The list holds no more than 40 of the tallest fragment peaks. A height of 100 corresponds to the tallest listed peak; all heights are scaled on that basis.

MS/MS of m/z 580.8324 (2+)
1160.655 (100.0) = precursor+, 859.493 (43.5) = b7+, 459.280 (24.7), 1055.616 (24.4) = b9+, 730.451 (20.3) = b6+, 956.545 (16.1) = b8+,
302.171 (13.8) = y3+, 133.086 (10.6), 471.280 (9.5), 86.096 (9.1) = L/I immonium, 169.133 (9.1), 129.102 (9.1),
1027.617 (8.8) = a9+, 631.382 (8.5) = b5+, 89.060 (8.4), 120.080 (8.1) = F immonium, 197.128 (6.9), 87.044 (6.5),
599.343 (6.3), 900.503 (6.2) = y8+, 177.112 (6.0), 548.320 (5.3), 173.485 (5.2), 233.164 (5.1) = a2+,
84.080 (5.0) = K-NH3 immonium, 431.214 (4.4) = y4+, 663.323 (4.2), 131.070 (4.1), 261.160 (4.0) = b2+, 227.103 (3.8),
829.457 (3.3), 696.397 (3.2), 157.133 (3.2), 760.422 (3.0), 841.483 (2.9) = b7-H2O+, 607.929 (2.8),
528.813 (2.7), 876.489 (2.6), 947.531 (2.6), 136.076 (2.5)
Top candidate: FLKELVEPVS [confident, 99%]
PTMs: none | Protein's organism: Homo sapiens | Residues whose order the peaks leave open: F1-L2, K3-L5

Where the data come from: Source species: Homo sapiens. Experimental condition: run type: fraction series; strain: SK-N-MC expressing HLA-A*02:01; material: cells; health: Ewing sarcoma; treatment: untreated; extract: HLA class I peptides (bb7.2 immunoprecipitation); fraction: 2. Was there a digestion step? No, the peptides were measured without protease treatment. The instrument was Orbitrap Fusion.